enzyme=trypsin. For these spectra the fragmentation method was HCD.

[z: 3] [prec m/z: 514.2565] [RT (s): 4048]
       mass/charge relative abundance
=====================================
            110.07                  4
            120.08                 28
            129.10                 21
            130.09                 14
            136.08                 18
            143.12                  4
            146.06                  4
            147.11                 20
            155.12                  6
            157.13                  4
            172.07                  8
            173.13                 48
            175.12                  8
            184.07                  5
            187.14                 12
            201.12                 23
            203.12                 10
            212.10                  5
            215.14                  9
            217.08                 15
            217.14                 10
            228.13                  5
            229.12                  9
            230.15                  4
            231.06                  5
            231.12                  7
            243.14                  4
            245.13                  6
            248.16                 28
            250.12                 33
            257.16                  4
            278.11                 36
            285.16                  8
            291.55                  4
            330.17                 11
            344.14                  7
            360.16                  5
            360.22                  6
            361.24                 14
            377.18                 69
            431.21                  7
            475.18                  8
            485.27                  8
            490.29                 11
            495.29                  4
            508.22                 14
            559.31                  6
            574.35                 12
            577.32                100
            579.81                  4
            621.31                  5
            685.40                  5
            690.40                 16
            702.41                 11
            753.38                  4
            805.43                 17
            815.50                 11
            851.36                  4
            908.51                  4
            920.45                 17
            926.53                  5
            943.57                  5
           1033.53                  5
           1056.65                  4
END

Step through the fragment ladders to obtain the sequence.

With a charge of 3+, the precursor at m/z 514.2565 amounts to 1539.748 Da as a neutral molecule.

Start at 19.018 (water plus a proton) and follow the y series from the C-terminus:
y1 147.11: +128.09 = K
y2 248.16: +101.05 = T
y3 361.24: +113.08 = L/I
y4 490.29: +129.05 = E
y5 577.32: +87.03 = S
y6 690.40: +113.08 = L/I
y7 805.43: +115.03 = D
y8 920.45: +115.02 = D
y9 1033.53: +113.08 = L/I
MH+ minus the last y ion: 507.22 = a stretch that the mass alone does not identify

The b ladder begins at 1.007 (a proton) and is read from the N-terminus:
b2 278.11: +277.10 = a gap consistent with N + Y
b3 377.18: +99.07 = V
b4 508.22: +131.04 = M
b5 621.31: +113.09 = L/I
b7 851.36: +230.05 = a mass that would fit D + D

Result: <gap 277.10>VMLDDLSELTK, incomplete where a mass is shown. Each L may be isoleucine.

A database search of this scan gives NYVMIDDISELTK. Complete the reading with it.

277.10 Da is NY, whose residues add up to 277.106.
The peptide's calculated mass is 1539.749 Da.

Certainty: secure
Assigned peaks: 129.10 y1-H2O; 130.09 y1-NH3; 136.08 imm Y; 147.11 y1; 173.13 internal IS-CO; 187.14 internal LT-CO; 201.12 internal IS; 203.12 internal VM-CO; 215.14 internal LT; 217.08 internal SE; 217.14 internal MI-CO; 229.12 internal ID; 230.15 y2-H2O; 231.06 internal DD; 231.12 internal VM; 243.14 internal EL; 245.13 internal MI; 248.16 y2; 250.12 a2; 278.11 b2; 330.17 internal ISE; 344.14 internal IDD; 360.16 b3-NH3; 361.24 y3; 377.18 b3; 431.21 internal SELT; 475.18 internal MIDD; 490.29 y4; 508.22 b4; 559.31 y5-H2O; 577.32 y5; 621.31 b5; 690.40 y6; 805.43 y7; 851.36 b7; 920.45 y8; 1033.53 y9